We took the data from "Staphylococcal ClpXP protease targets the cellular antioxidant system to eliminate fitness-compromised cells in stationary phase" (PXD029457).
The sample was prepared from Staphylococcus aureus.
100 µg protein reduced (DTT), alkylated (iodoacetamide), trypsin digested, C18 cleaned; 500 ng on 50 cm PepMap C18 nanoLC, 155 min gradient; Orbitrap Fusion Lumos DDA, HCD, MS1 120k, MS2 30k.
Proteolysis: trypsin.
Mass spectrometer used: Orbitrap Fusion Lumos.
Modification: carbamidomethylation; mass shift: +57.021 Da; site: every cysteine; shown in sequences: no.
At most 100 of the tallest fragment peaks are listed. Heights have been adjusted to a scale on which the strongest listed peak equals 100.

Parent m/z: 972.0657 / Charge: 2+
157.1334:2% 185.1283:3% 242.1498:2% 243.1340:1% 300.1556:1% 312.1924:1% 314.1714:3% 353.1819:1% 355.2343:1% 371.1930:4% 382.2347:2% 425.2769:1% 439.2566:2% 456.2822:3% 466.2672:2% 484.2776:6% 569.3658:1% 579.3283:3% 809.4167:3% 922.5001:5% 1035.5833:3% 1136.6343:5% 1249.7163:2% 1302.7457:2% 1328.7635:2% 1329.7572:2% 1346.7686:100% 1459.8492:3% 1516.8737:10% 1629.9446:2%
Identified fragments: y5 at 579.3283, y7 at 809.4167, y8 at 922.5001, y9 at 1035.5833, y10 at 1136.6343, y11 at 1249.7163, y12 at 1346.7686, y13 at 1459.8492, y14 at 1516.8737, y15 at 1629.9446, b2 at 185.1283, b3 at 314.1714, b5 at 484.2776, y12-H2O at 1328.7635, b5-H2O at 466.2672, a2 at 157.1334, a5 at 456.2822, int(LE) at 243.1340, int(ELG) at 300.1556, int(PLT) at 312.1924, int(IPLT) at 425.2769, y12-H2O M+1 at 1329.7572
Proposed peptide: ALELGIPLTIITESVFAR (firm, 99%)
PTMs: none | Elemental formula: C90H151N21O26 | Calculated monoisotopic mass: 1942.1139 Da | Precursor error: +1.5 ppm | Share of listed intensity explained: 91% | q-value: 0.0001 | Protein match: 6-phosphogluconate dehydrogenase, decarboxylating (gnd, Q931R3) | Position in protein: 269-286 | Taxon: Staphylococcus aureus | Precursor neutral mass: 1942.117 Da | Order not fixed by the main ion series: A1-L2, T12-E13, S14-R18